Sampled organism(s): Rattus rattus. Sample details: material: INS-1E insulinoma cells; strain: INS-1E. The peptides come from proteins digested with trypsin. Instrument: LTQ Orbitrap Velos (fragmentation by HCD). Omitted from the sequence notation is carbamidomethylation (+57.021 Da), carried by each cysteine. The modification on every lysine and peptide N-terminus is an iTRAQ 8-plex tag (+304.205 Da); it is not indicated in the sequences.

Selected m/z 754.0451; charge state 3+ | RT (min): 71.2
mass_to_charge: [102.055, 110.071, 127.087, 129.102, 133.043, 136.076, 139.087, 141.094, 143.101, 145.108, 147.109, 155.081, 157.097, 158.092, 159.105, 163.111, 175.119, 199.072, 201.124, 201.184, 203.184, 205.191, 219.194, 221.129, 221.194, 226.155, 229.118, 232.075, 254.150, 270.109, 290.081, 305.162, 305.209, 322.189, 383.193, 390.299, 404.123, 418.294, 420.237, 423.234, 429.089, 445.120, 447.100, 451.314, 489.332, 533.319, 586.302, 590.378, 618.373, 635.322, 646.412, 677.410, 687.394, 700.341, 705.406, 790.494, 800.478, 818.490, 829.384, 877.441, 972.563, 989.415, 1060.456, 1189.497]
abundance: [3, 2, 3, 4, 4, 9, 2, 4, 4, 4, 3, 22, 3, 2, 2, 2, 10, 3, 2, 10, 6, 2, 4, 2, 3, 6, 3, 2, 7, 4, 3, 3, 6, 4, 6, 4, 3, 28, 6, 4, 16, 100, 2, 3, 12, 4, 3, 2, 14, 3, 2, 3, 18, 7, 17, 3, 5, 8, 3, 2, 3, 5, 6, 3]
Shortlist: {"IAESLPGVEACENYTFR": 0.99}
Theoretical neutral mass: 2259.1148 Da
Mass error: -0.6 ppm
Explained intensity: 46%
Bonds covered: 15 of 16
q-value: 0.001
Order not shown by the fragments: P6-G7
Annotation:
E immonium: 102.055
C(cam) immonium: 133.043
Y immonium: 136.076
y1-NH3: 158.092
y1: 175.119
internal PGV: 254.150
y2-NH3: 305.162
cleaved tag: 305.209
y2: 322.189
internal PGVE: 383.193
a1: 390.299
internal CEN: 404.123
b1: 418.294
y3: 423.234
b2: 489.332
y4: 586.302
a3: 590.378
b3: 618.373
a4: 677.410
b4-H2O: 687.394
y5: 700.341
b4: 705.406
a5: 790.494
b5-H2O: 800.478
b5: 818.490
y6: 829.384
b7: 972.563
y7: 989.415
y8: 1060.456
y9: 1189.497